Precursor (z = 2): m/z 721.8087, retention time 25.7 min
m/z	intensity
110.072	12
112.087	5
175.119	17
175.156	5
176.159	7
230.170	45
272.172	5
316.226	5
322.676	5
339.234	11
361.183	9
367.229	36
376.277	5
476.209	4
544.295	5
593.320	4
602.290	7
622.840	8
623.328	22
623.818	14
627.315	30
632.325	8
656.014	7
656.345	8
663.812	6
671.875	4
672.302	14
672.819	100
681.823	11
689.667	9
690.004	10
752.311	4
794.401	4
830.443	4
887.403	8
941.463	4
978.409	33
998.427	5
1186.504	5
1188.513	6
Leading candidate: [TMT6plex]-HPESNFC[Carbamidomethyl]S[Phospho]R, 98%
Elemental formula: C54[13C]4H89N17[15N]O21PS
Calculated monoisotopic mass: 1441.6013 Da
Precursor error: +1.1 ppm
Matched intensity: 54%
Bond coverage: 5 of 8
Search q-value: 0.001
Measured neutral mass: 1441.603 Da
Fragment annotation: 175.119 (y1), 367.229 (b1), 593.320 (b3), 794.401 (b5), 941.463 (b6), 752.311 (y6-H3PO4), 978.409 (y8-H3PO4), 339.234 (a1), 672.819 (prec-H3PO4++), 110.072 (H immonium), 112.087 (R-NH3 immonium), 230.170 (tag ion)

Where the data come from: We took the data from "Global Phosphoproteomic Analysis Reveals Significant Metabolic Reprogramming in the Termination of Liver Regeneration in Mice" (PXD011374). Source organism: Mus musculus. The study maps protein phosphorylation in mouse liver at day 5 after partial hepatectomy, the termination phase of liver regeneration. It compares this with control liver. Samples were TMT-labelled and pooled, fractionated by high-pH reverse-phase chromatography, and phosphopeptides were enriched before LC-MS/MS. Sample details: material: liver; extract: phosphopeptides (IMAC enrichment). The digestion used trypsin. Tandem mass spectra were obtained on Q Exactive Plus by means of HCD fragmentation.